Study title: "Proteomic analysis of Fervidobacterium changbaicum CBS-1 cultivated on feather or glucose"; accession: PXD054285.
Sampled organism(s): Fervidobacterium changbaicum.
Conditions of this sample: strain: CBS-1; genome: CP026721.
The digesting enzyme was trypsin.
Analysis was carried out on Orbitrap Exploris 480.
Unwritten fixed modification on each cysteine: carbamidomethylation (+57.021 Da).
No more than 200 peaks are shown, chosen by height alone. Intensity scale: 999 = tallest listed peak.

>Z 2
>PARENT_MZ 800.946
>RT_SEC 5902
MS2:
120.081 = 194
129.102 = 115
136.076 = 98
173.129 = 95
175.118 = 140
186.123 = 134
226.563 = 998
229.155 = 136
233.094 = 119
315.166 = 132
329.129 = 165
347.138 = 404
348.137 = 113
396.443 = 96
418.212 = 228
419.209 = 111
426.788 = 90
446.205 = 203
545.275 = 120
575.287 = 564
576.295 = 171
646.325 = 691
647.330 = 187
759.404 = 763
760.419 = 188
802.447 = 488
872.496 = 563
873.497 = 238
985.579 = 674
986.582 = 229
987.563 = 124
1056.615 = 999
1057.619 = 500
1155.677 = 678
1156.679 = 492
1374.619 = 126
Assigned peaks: [(175.118, "y1 +R"), (575.287, "y6"), (646.325, "y7 +A"), (759.404, "y8 +L"), (872.496, "y9 +I"), (985.579, "y10 +L"), (1056.615, "y11 +A"), (1155.677, "y12 +V"), (233.094, "b2 +MT"), (347.138, "b3 +N"), (446.205, "b4 +V"), (545.275, "b5 +V"), (329.129, "b3-H2O"), (418.212, "a4"), (315.166, "TNV internal"), (576.295, "y6 13C"), (647.330, "y7 13C"), (873.497, "y9 13C"), (986.582, "y10 13C"), (1057.619, "y11 13C"), (1156.679, "y12 13C")]
Assignment: MTNVVALILAGGQGTR [confident, 99%]
Explained intensity: 73%; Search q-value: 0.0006; Order not fixed by the main ion series: M1-T2, G11-T15